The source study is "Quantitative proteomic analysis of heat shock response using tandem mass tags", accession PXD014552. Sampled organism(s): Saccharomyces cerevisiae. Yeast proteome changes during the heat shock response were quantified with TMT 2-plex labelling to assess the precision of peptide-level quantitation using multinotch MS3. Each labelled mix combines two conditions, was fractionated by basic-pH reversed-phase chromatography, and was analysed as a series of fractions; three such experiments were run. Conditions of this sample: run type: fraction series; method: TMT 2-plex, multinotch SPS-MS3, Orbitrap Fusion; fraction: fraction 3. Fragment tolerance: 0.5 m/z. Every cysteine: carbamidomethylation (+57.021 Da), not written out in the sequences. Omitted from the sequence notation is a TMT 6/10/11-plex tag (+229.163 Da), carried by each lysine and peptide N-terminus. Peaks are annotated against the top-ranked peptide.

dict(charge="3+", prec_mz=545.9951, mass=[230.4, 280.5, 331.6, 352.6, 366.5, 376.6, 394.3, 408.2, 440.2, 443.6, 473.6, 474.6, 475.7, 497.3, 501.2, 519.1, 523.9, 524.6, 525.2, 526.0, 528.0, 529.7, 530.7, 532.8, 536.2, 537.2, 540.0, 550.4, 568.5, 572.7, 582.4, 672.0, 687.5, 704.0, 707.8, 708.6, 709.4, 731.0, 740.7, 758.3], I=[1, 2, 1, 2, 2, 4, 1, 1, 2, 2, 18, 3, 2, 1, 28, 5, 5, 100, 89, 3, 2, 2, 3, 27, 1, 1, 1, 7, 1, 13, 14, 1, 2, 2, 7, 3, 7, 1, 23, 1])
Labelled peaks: 376.6 y1+; 473.6 y2+; 572.7 y3+; 687.5 y4+; 525.2 y8++; 440.2 b4++; 532.8 b6++; 582.4 b7++; 740.7 y5-H2O+; 474.6 y2+ M+1
Ranked matches:
  KGSM[Oxidation]ADVPK - confident
Modified residues: oxidation on M4; Monoisotopic mass: 1634.9634 Da; Precursor mass error: +0.0 ppm; Share of listed intensity explained: 49%; Bond coverage: 6 of 8; Observed mass: 1634.963 Da; Stretches of unproven order: G2-M4